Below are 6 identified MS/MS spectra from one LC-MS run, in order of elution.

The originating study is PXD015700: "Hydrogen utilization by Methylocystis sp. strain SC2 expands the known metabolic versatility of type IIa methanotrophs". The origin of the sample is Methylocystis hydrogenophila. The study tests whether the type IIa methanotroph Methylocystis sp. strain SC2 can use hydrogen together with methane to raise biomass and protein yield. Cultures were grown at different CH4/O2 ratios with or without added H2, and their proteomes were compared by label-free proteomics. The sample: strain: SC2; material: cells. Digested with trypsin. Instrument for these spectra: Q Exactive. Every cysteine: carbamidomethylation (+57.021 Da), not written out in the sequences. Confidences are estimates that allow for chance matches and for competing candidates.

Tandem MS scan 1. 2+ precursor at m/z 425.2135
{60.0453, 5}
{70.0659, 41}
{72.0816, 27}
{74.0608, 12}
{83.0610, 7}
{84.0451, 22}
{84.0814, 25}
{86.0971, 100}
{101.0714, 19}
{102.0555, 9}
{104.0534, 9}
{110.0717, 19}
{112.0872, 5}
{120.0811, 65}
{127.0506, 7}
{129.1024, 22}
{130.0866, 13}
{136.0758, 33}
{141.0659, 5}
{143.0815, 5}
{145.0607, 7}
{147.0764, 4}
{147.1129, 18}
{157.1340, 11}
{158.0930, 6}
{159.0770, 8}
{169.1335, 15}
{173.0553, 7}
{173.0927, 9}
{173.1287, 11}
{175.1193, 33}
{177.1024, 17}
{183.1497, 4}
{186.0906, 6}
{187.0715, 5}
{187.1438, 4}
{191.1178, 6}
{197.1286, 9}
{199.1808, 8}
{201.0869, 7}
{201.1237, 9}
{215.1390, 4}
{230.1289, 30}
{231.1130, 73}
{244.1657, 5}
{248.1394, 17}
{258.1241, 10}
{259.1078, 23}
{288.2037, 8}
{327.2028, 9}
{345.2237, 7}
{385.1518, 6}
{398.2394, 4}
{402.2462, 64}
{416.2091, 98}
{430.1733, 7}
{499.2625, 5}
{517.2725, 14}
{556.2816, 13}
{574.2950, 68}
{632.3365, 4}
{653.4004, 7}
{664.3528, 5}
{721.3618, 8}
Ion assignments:
  175.1193 y1 +R
  288.2037 y2 +L
  345.2237 y3 +G
  402.2462 y4 +G
  517.2725 y5 +D
  574.2950 y6 +G
  721.3618 y7 +F
  158.0930 y1-NH3
  499.2625 y5-H2O
  556.2816 y6-H2O
  258.1241 b2-H2O
  259.1078 b2-NH3
  430.1733 b4-H2O
  101.0714 a1
  248.1394 a2
  416.2091 p-H2O++
  145.0607 int(GD-CO)
  173.0553 int(GD)
  84.0451 Q-NH3 immonium
  86.0971 L/I immonium
  112.0872 R-NH3 immonium
  120.0811 F immonium
Peptide call: QFGDGGLR (secure, 99%)
Order not fixed by the main ion series: none

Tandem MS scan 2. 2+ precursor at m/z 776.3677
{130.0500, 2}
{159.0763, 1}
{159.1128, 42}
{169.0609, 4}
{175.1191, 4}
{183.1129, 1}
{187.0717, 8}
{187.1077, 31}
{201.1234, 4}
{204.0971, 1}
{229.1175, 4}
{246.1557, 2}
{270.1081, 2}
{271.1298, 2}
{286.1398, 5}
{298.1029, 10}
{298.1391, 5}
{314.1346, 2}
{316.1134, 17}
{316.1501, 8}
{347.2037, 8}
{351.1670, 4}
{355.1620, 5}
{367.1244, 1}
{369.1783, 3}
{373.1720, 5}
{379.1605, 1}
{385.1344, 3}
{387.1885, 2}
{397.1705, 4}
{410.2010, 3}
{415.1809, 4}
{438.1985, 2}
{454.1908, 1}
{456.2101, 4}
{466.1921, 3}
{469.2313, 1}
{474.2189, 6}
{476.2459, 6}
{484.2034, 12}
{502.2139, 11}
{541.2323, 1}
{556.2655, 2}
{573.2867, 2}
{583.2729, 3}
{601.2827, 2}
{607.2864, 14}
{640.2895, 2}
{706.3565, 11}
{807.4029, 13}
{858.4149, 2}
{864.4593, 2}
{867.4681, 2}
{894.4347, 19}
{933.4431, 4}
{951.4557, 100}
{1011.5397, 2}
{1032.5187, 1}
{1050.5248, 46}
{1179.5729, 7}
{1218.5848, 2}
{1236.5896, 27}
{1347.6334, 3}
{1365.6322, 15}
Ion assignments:
  175.1191 y1 +R
  246.1557 y2 +A
  347.2037 y3 +T
  476.2459 y4 +E
  607.2864 y5 +M
  706.3565 y6 +V
  807.4029 y7 +T
  894.4347 y8 +S
  951.4557 y9 +G
  1050.5248 y10 +V
  1179.5729 y11 +E
  1236.5896 y12 +G
  1365.6322 y13 +E
  187.1077 b2 +SV
  316.1501 b3 +E
  373.1720 b4 +G
  502.2139 b5 +E
  601.2827 b6 +V
  933.4431 y9-H2O
  1032.5187 y10-H2O
  1218.5848 y12-H2O
  298.1391 b3-H2O
  355.1620 b4-H2O
  484.2034 b5-H2O
  583.2729 b6-H2O
  640.2895 b7-H2O
  159.1128 a2
  474.2189 a5
  573.2867 a6
  159.0763 int(EG-CO)
  169.0609 int(EG-H2O)
  183.1129 int(TV-H2O)
  187.0717 int(EG)
  201.1234 int(TV)
  229.1175 int(VE)
  286.1398 int(VEG)
  298.1029 int(EGE-H2O)
  316.1134 int(EGE)
  415.1809 int(VEGE)
Peptide call: SVEGEVGSTVMETAR (secure, 99%)
Protein: 2Fe-2S iron-sulfur cluster binding domain-containing protein (EHO51_13585, A0A3G8M9N4)
Order not fixed by the main ion series: S1-V2

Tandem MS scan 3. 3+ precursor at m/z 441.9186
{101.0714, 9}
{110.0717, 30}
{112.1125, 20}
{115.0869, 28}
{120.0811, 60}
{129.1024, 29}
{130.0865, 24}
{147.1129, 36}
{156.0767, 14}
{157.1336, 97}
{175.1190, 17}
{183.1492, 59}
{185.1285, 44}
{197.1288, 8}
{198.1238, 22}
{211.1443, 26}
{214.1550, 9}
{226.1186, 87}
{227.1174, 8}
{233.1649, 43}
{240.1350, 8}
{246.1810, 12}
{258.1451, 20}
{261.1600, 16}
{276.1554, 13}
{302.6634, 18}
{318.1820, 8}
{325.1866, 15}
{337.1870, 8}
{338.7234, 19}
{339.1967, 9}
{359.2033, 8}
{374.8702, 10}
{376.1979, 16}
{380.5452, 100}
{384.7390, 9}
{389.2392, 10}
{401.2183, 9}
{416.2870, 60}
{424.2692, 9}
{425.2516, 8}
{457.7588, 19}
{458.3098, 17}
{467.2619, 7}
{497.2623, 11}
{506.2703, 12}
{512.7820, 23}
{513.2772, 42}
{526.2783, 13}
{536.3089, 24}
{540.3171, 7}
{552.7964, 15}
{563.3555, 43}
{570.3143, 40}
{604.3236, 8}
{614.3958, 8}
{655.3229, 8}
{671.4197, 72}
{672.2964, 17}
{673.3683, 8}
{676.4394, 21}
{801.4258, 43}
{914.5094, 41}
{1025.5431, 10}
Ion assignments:
  147.1129 y1 +K
  276.1554 y2 +E
  389.2392 y3 +L
  536.3089 y4 +F
  673.3683 y5 +H
  337.1870 y5++
  801.4258 y7 +GA
  401.2183 y7++
  914.5094 y8 +I
  457.7588 y8++
  570.3143 y10++ +PQ
  380.5452 y10+++
  185.1285 b2 +LA
  129.1024 y1-H2O
  130.0865 y1-NH3
  258.1451 y2-H2O
  1025.5431 y9-NH3
  512.7820 y9-H2O++
  513.2772 y9-NH3++
  157.1336 a2
  467.2619 int(PQIGA)
  604.3236 int(PQIGAH)
  101.0714 Q immonium
  110.0717 H immonium
  120.0811 F immonium
Peptide call: LAPQIGAHFLEK (secure, 99%)
Protein: Alanine dehydrogenase (ald, A0ABX6EI38)
Order not fixed by the main ion series: L1-A2, P3-Q4, G6-A7

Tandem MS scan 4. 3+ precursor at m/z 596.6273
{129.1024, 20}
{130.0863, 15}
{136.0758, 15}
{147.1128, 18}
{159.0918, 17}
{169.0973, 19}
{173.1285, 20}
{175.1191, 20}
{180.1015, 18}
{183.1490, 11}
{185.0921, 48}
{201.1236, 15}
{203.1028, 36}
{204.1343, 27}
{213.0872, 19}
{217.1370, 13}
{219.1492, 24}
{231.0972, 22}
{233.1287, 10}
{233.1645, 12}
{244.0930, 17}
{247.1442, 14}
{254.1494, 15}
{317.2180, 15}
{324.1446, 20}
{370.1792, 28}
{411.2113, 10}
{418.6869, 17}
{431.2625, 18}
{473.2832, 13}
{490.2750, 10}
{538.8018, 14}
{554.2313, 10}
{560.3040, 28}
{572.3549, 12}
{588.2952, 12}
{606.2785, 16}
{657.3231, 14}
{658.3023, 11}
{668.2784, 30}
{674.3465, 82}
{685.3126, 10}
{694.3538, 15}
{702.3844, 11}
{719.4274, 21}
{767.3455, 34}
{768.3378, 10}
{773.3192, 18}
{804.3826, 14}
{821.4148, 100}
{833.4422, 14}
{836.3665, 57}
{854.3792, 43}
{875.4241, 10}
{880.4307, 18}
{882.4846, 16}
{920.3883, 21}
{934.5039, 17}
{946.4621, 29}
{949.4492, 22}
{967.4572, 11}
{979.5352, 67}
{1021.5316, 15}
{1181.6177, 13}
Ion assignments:
  147.1128 y1 +K
  204.1343 y2 +G
  317.2180 y3 +L
  431.2625 y4 +N
  560.3040 y5 +E
  674.3465 y6 +N
  821.4148 y7 +F
  411.2113 y7++
  934.5039 y8 +I
  1021.5316 y9 +S
  231.0972 b2 +TE
  554.2313 b4 +WH
  668.2784 b5 +N
  767.3455 b6 +V
  854.3792 b7 +S
  967.4572 b8 +I
  129.1024 y1-H2O
  130.0863 y1-NH3
  657.3231 y6-NH3
  804.3826 y7-NH3
  213.0872 b2-H2O
  836.3665 b7-H2O
  418.6869 b7-H2O++
  949.4492 b8-H2O
  606.2785 b10-NH3++
  203.1028 a2
  173.1285 int(SI-CO)
  201.1236 int(SI)
  244.0930 int(NE)
  324.1446 int(WH)
  159.0918 W immonium
Peptide call: TEWHNVSIFNENLGK (secure, 99%)
Protein: Single-stranded DNA-binding protein (ssb, A0ABX6EFI9)
Order not fixed by the main ion series: T1-E2, W3-H4

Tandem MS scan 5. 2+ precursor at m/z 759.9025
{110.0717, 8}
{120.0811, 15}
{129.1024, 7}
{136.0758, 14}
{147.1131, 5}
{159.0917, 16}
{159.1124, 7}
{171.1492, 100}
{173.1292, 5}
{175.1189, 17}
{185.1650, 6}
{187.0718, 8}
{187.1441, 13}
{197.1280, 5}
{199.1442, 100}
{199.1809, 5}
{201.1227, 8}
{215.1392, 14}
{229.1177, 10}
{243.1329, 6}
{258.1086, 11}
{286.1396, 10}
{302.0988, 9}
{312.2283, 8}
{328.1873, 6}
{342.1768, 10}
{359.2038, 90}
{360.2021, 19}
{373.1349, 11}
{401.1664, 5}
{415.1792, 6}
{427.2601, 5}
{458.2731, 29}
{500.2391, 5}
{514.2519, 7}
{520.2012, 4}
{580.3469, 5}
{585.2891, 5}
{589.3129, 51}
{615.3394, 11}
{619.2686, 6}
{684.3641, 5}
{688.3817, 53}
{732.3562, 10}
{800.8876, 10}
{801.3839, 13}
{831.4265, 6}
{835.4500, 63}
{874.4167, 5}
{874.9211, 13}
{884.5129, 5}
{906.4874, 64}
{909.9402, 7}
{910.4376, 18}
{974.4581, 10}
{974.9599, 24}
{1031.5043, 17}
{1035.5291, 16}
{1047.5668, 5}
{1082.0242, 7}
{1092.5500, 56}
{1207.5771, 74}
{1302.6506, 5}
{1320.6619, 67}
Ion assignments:
  175.1189 y1 +R
  359.2038 y3 +PS
  458.2731 y4 +V
  589.3129 y5 +M
  688.3817 y6 +V
  835.4500 y7 +F
  906.4874 y8 +A
  1035.5291 y9 +E
  1092.5500 y10 +G
  1207.5771 y11 +D
  1320.6619 y12 +L
  199.1442 b2 +VV
  312.2283 b3 +L
  427.2601 b4 +D
  831.4265 b8
  342.1768 y3-NH3
  1302.6506 y12-H2O
  171.1492 a2
  187.0718 int(GE)
  197.1280 int(VP)
  201.1227 int(LD-CO)
  229.1177 int(LD)
  258.1086 int(GEA)
  286.1396 int(LDG)
  302.0988 int(DGE)
  328.1873 int(VLD)
  373.1349 int(DGEA)
  415.1792 int(LDGE)
  120.0811 F immonium
Peptide call: VVLDGEAFVMVPSR (secure, 99%)
Order not fixed by the main ion series: P12-S13

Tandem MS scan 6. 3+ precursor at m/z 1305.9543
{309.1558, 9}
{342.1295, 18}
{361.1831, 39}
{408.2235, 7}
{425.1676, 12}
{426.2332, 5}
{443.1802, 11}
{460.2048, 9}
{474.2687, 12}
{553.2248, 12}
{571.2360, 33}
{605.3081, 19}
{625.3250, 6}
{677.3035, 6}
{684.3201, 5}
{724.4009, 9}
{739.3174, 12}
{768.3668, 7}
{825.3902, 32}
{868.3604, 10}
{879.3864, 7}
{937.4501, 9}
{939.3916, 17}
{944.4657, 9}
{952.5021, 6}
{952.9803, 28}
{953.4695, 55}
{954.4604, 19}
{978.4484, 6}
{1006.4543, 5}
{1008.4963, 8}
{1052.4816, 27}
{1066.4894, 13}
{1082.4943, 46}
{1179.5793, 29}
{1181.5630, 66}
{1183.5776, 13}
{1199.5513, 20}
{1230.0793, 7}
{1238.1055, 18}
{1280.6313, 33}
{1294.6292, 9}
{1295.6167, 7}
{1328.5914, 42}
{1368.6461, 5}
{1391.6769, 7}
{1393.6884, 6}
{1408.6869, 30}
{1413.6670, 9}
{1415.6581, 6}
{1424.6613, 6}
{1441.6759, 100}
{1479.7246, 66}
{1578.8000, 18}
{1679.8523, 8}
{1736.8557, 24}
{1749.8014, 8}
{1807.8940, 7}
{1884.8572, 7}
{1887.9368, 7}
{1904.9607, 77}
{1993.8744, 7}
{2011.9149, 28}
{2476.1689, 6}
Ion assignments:
  361.1831 y3 +GER
  474.2687 y4 +I
  605.3081 y5 +M
  768.3668 y6 +Y
  825.3902 y7 +G
  1082.4943 y9 +EQ
  1181.5630 y10 +V
  1280.6313 y11 +V
  1408.6869 y12 +Q
  1479.7246 y13 +A
  1578.8000 y14 +V
  1679.8523 y15 +T
  1736.8557 y16 +G
  1807.8940 y17 +A
  1904.9607 y18 +P
  952.9803 y18++
  1238.1055 y23++
  1294.6292 y24++ +I
  739.3174 b6
  868.3604 b7 +E
  939.3916 b8 +A
  1052.4816 b9 +L
  1199.5513 b10 +F
  1328.5914 b11 +E
  1441.6759 b12 +I
  2011.9149 b17
  1006.4543 b17++
  1391.6769 y12-NH3
  1887.9368 y18-NH3
  944.4657 y18-NH3++
  1008.4963 y19-NH3++
  1424.6613 b12-NH3
  1993.8744 b17-H2O
  342.1295 int(PDE)
  426.2332 int(PAGTV)
  443.1802 int(PDET)
  571.2360 int(PDETQ)
  677.3035 int(PNQHEA)
Peptide call: FDPNQHEALFEIPDETQPAGTVAQVVEQGYMIGER (secure, 99%)
Protein: Protein GrpE (grpE, A0A3G8M1I1)
Order not fixed by the main ion series: F1-H6, P13-Q17, E27-Q28, G33-R35